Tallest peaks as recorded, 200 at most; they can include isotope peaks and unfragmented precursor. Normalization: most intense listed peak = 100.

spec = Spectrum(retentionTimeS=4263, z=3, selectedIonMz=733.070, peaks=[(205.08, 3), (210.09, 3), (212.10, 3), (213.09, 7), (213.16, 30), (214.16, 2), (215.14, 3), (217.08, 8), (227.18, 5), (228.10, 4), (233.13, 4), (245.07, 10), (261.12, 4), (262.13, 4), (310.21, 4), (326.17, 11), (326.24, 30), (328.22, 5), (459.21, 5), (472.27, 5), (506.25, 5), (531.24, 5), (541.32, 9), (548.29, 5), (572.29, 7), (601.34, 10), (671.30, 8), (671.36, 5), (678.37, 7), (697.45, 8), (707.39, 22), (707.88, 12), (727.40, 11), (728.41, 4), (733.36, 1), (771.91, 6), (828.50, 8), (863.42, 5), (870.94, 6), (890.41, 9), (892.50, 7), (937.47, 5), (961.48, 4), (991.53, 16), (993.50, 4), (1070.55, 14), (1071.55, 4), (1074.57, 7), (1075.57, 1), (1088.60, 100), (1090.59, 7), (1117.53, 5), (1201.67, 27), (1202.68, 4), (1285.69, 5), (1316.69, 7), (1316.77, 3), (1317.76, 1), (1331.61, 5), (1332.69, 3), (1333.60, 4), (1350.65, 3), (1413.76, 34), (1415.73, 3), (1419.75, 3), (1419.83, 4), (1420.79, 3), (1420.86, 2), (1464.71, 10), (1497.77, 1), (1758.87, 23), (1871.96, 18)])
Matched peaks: 697.45 y6, 991.53 y8, 1088.60 y9, 1201.67 y10, 601.34 y10²⁺, 1316.69 y11, 1413.76 y12, 707.39 y12²⁺, 771.91 y13²⁺, 1758.87 y15, 1871.96 y16, 213.16 b2, 326.24 b3, 870.94 y15-H2O²⁺, 727.40 parent-NH3³⁺, 215.14 internal IT, 328.22 internal IIT, 459.21 internal ITDE, 214.16 b2 M+1, 1202.68 y10 M+1
First choice: VLIITDEPDLPYMRPPLSK (very strong, 99%)
PTMs: none | Calculated mass: 2196.1864 Da | Intensity explained: 57% | Bond coverage: 10 of 18 | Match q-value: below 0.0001 | Order taken from the database: V1-L2, T5-D6, Y12-M13, R14-K19

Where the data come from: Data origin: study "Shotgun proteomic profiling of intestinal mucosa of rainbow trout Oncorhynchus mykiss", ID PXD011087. Sample from Oncorhynchus mykiss. Posterior intestinal mucosa scraped, pooled from 3 fish, lysed in urea/thiourea/CHAPS buffer, FASP digestion with trypsin/Lys-C, iRT peptides spiked; microflow C18 LC on TripleTOF 5600+, information-dependent acquisition (Top-40) for library, SWATH for quantification. Sample conditions: material: posterior intestinal mucosa; treatment: Yersinia ruckeri biotype 2 (A7959-11) bath exposure; time: 3 days post exposure; extract: FASP tryptic digest. Protease: trypsin. MS/MS acquired on TripleTOF 5600.